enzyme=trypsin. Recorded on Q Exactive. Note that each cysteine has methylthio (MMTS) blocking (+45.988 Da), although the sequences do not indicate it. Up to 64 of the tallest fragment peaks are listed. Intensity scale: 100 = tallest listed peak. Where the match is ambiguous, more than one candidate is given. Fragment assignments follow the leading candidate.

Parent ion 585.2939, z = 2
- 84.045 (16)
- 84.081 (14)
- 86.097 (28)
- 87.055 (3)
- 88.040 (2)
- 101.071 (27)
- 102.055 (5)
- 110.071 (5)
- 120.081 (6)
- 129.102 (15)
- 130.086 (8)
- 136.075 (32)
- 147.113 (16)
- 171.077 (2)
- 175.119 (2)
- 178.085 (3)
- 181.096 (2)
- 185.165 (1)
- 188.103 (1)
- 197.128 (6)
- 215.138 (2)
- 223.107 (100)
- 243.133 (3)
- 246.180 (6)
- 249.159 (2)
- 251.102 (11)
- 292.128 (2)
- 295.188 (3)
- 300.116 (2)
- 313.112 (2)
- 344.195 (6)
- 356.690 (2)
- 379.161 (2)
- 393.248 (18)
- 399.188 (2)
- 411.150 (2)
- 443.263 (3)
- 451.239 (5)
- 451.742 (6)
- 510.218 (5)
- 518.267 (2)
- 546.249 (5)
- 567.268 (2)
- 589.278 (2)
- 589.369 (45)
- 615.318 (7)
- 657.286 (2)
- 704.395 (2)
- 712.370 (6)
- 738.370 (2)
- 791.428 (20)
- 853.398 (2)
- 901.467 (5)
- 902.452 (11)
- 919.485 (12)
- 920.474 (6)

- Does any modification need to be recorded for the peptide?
  Negative.

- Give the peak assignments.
  - Q-17 immonium, 84.05
- K-17 immonium, 84.08
- D immonium, 88.04
- Q immonium, 101.07
- F immonium, 120.08
- y1-18, 129.10
- y1-17, 130.09
- Y immonium, 136.08
- y1, 147.11
- internal PV, 197.13
- a2, 223.11
- y2, 246.18
- b2, 251.10
- internal YQ, 292.13
- y5^2, 295.19
- internal SDP, 300.12
- internal PVF, 344.20
- b3, 379.16
- y3, 393.25
- internal SDPV, 399.19
- internal PVFV, 443.26
- y8-18^2, 451.24
- y8-18^2 iso1, 451.74
- y5, 589.37
- y6, 704.40
- y7, 791.43
- y8-18, 901.47
- y8-17, 902.45
- y8, 919.49

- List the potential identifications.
  SYQSDPVFVK
Conf.: firm, 99%
Runners-up: none

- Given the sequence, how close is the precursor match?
  Calc. m/z 585.2955, error -2.7 ppm.